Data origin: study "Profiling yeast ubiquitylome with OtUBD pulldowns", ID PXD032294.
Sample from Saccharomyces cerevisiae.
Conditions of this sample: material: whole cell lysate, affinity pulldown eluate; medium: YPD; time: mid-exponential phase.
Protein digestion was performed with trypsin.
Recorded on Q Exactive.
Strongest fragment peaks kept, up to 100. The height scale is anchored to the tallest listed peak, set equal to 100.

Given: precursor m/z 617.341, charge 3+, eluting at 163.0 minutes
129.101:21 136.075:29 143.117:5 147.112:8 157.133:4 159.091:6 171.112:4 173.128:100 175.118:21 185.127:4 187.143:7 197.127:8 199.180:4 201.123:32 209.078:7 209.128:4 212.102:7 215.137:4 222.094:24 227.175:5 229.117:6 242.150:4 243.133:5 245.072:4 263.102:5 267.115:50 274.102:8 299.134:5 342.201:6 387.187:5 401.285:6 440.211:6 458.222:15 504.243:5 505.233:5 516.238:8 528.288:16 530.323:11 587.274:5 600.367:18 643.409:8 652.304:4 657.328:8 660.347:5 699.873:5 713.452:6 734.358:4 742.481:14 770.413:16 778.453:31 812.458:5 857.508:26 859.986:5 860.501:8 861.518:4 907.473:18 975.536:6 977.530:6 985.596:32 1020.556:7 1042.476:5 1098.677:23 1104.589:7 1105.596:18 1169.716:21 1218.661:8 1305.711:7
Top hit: MYSGELAIKDVIELLR
ID confidence: very high
PTMs: none
Bond coverage: 11 of 15
Protein match: General negative regulator of transcription subunit 1 (CDC39, P25655)
Residues whose order the peaks leave open: S3-L6
Annotated peaks: 267.115 is a(2), 985.596 is y(8), 778.453 is y(14) 2+, 136.075 is Y immonium, 857.508 is y(7), 1098.677 is y(9), 175.118 is y(1), 1169.716 is y(10), 742.481 is y(6), 530.323 is y(4), 274.102 is internal-SGE, 643.409 is y(5), 342.201 is internal-VIE, 401.285 is y(3), 387.187 is internal-SGEL, 859.986 is y(15) 2+